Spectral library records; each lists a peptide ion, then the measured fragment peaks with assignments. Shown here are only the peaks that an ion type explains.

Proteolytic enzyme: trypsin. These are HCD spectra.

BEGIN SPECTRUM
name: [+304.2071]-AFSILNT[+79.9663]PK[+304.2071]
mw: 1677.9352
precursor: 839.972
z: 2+
120.080 = 8 "Imm-F"
305.212 = 24 "tag ion"
376.249 = 26 "b1"
451.317 = 43 "y1"
523.317 = 10 "b2"
548.370 = 100 "y2"
610.348 = 21 "b3"
631.406 = 20 "y3-H3PO4"
695.436 = 10 "a4"
705.424 = 6 "b4-H2O"
723.432 = 24 "b4"
745.447 = 15 "y4-H3PO4"
790.980 = 64 "precursor-H3PO4 2+"
831.453 = 4 "precursor-NH3 2+"
836.516 = 21 "b5"
950.558 = 22 "b6"
1033.593 = 51 "b7-H3PO4"
1205.704 = 5 "y8-H3PO4"
END SPECTRUM
Confidence: 99%

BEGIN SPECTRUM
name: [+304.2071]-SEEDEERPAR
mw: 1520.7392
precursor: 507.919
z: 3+
102.055 = 49 "Imm-E"
175.118 = 39 "y1"
250.157 = 28 "y4 2+"
305.213 = 14 "tag ion"
314.678 = 81 "y5 2+"
343.207 = 64 "y3"
379.199 = 100 "y6 2+"
392.245 = 14 "b1"
436.713 = 32 "y7 2+"
482.281 = 17 "y4-NH3"
501.234 = 25 "y8 2+"
521.286 = 39 "b2"
611.323 = 21 "y5-NH3"
650.328 = 26 "b3"
740.365 = 13 "y6-NH3"
757.391 = 13 "y6"
765.354 = 64 "b4"
855.391 = 14 "y7-NH3"
894.396 = 29 "b5"
END SPECTRUM
Confidence: 99%